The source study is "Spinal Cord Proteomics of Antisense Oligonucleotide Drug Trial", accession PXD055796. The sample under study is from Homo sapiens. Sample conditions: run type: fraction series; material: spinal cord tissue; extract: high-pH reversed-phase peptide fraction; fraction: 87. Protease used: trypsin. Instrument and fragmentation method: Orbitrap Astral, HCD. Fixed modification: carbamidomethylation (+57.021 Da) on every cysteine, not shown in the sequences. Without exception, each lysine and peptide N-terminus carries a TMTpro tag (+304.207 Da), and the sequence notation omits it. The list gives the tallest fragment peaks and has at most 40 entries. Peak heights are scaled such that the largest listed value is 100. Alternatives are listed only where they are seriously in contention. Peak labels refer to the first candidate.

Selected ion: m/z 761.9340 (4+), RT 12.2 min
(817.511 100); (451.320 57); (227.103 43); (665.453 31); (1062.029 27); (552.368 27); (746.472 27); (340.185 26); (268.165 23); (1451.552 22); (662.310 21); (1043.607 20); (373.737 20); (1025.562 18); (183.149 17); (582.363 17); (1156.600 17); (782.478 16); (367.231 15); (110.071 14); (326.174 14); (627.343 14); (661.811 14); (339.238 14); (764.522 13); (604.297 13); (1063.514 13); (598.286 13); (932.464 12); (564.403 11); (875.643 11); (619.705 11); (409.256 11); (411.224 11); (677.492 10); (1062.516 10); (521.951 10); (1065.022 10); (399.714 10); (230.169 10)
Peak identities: {"internal-PVE": 326.174, "internal-PEL": 340.185, "internal-APEL": 411.224, "y1": 451.320, "y2": 552.368, "internal-PVESNA": 598.286, "y3": 665.453, "b5": 746.472, "y4": 764.522, "b6": 817.511, "b8": 1043.607}
Putative peptide: IITGGAPELAVEGNGPVESNAVLTK
P(correct): 0.90
Lower-ranked matches: nothing close
Monoisotopic mass: 3043.7051 Da
Error: +0.6 ppm
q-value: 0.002
Protein: Cleavage stimulation factor subunit 3 (CSTF3, Q12996)
Taxon: Homo sapiens
Observed mass: 3043.707 Da
Order not fixed by the main ion series: I1-G5, P7-E8, L9-A21